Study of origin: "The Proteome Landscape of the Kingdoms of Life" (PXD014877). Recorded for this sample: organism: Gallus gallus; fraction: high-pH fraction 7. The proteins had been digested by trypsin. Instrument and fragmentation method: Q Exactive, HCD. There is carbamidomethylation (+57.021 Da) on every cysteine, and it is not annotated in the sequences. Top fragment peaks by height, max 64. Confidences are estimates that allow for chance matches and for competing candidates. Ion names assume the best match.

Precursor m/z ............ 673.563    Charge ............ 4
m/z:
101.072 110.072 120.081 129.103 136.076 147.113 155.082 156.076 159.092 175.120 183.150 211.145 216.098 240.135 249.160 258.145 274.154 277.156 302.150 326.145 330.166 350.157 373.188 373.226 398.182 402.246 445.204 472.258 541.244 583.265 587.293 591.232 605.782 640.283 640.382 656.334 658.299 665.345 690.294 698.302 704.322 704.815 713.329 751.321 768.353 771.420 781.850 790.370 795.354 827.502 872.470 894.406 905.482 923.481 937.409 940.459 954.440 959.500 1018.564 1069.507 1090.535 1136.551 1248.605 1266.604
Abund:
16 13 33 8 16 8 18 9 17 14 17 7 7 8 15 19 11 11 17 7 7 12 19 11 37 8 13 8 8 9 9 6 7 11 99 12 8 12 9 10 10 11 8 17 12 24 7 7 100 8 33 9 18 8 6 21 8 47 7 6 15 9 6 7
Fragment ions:
ion	m/z
y1 +H	156.076
y3 +HG	350.157
y6 +GYQ	698.302
y7 +P	795.354
y7²⁺	398.182
y8 +V	894.406
y12	1266.604
b8	768.353
b9 +W	954.440
b11²⁺ +QQ	605.782
b13²⁺ +SQ	713.329
b15²⁺ +PG	790.370
b8-NH3	751.321
b9-NH3	937.409
b12-H2O²⁺	640.283
b13-H2O²⁺	704.322
b13-NH3²⁺	704.815
b15-NH3²⁺	781.850
a1	101.072
internal PGF	302.150
internal PGFA	373.188
internal PGFAV	472.258
internal PGYQH	583.265
imm H	110.072
imm F	120.081
imm Y	136.076
imm W	159.092
Leading candidate: QAGM[Oxidation]HGAVWQQSQPGFAVPGYQHGH, probability 0.90
Mods: oxidation on M4
Formula: C119H167N37O34S
Share of listed intensity explained: 44%
Bonds covered: 10 of 24
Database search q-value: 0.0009
Order taken from the database: Q1-V8, S12-Q13, P14-G15, F16-A17, G20-Q22, H23-G24